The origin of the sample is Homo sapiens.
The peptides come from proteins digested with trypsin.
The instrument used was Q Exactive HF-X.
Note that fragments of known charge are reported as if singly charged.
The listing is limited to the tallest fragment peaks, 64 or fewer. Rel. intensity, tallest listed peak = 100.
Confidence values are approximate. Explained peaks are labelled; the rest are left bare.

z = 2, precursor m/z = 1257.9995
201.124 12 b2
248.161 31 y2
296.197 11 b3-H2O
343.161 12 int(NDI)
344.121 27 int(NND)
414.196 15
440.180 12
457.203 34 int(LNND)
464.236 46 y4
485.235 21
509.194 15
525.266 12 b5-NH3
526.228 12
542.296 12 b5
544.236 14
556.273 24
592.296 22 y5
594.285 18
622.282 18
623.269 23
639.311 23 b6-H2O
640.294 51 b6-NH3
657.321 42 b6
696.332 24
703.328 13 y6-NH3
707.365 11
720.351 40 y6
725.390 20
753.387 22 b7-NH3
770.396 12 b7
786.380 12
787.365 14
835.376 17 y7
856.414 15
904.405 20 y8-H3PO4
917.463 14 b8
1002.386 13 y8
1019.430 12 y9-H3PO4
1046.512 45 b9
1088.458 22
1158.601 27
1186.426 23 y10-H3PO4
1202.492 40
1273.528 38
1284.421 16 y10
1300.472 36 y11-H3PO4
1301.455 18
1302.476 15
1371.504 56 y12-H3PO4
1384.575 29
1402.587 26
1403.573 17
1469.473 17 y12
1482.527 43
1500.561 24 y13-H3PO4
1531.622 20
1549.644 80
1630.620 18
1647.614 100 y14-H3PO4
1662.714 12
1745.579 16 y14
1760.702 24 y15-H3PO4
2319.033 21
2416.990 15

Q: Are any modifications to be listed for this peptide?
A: Yes, this peptide has phosphorylation on S12 and phosphorylation on S14.

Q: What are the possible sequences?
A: LSLNNDIFEANS(ph)DS(ph)DQQSETK
Est. probability: 99%

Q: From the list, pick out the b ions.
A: b2, b5, b6, b7, b8 and b9.

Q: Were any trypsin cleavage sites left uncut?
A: Zero.

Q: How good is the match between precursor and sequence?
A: From the calculated m/z, 1257.9991, an error of +0.3 ppm follows.

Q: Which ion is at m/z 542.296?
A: That peak, m/z 542.296, is b5: the first 5 residues (LSLNN), charge 1+.